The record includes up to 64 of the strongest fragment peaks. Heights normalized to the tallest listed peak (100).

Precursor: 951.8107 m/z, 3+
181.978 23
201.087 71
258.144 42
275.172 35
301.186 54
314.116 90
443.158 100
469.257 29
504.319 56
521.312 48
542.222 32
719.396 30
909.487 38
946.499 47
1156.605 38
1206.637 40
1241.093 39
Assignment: C(pyrocam)VAEVGSFEHNLTTDLLNHLVFVQK (uncertain, 40%)
Ion assignments:
201.087 → int. AE
258.144 → y2-NH3
275.172 → y2
314.116 → b3
443.158 → b4
521.312 → y4
542.222 → b5
1156.605 → y20++

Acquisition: Species sampled: Homo sapiens. Sample details: material: retinal pigment epithelium, organelle-enriched fraction; clinical group: early AMD (Minnesota Grading System stage 2). The protease here was trypsin. MS/MS acquired on Orbitrap Fusion Lumos.